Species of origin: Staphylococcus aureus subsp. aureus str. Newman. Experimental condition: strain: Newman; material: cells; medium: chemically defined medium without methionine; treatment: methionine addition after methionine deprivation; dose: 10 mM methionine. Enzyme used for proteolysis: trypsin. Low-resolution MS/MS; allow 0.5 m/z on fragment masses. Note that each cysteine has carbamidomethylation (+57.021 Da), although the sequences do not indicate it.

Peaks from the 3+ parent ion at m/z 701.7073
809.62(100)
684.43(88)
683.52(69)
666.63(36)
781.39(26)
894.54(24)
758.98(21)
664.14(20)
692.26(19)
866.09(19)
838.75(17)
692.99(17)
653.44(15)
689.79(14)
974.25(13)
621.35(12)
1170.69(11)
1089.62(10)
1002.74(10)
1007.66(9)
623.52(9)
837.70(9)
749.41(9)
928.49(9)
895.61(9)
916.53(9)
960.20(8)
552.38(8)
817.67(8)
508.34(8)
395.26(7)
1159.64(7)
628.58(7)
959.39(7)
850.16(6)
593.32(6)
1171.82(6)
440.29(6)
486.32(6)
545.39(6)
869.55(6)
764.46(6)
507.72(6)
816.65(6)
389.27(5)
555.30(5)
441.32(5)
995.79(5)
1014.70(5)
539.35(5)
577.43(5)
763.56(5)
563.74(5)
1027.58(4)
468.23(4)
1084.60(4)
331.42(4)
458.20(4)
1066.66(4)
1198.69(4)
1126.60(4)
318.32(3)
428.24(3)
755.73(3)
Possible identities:
* VGDTITLASRPASEPLQGYK [90%]
Mods: none
Formula: C92H151N25O31
Monoisotopic mass: 2102.1008 Da
Matched intensity: 31%
Bonds covered: 9 of 19
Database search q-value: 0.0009
Source protein: Elongation factor 4 (lepA, A6QHC7)
Position in protein: 279-298
Neutral mass: 2102.100 Da
Peak annotations: 468.23 = b5-18, 486.32 = b5, 507.72 = b10^2, 545.39 = y10^2, 623.52 = y11^2, 666.63 = y12^2, 758.98 = y14^2, 809.62 = y15^2, 866.09 = y16^2, 916.53 = y17^2, 974.25 = y18^2, 1002.74 = y19^2, 1014.70 = b10, 1089.62 = y10